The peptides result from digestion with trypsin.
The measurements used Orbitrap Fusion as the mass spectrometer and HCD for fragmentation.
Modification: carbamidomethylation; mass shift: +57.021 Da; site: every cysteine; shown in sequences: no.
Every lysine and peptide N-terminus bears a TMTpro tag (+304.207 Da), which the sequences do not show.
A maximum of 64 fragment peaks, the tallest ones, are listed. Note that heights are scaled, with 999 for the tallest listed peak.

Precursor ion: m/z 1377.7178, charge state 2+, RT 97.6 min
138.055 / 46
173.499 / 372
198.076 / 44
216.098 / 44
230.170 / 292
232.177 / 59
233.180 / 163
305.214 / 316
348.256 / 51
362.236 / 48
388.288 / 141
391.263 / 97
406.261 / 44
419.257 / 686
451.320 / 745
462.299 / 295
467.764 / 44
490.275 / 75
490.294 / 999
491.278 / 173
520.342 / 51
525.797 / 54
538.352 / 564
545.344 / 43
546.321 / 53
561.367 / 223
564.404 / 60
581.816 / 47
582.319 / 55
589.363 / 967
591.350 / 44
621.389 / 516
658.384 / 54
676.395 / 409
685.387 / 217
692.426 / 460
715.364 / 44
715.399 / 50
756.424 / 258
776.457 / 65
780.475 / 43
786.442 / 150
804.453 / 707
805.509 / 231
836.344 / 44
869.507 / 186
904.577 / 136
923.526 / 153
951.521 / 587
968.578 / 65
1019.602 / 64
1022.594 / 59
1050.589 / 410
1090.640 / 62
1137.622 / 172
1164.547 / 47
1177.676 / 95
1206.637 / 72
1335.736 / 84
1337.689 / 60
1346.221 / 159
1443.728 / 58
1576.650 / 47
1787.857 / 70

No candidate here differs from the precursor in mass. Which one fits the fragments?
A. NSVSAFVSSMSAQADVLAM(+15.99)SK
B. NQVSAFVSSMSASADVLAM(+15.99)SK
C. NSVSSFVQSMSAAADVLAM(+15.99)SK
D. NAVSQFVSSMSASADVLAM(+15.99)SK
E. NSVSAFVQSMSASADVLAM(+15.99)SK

D fits best. Matching b and y ions: 7 for A, 11 for B, 7 for C, 14 for D and 8 for E.

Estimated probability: 0.99
Peaks accounted for:
mz,ion
216.098,internal SQ
305.214,tag ion
391.263,a1
419.257,b1
451.320,y1
462.299,a2
490.294,b2
520.342,y2-H2O
538.352,y2
561.367,a3
589.363,b3
621.389,y3-CH4SO
658.384,b4-H2O
676.395,b4
685.387,y3
692.426,y4-CH4SO
756.424,y4
776.457,a5
786.442,b5-H2O
804.453,b5
805.509,y5-CH4SO
869.507,y5
904.577,y6-CH4SO
923.526,a6
951.521,b6
968.578,y6
1019.602,y7-CH4SO
1022.594,a7
1050.589,b7
1090.640,y8-CH4SO
1137.622,b8
1177.676,y9-CH4SO
1206.637,b9-H2O
1335.736,y11-CH4SO
1337.689,b10-H2O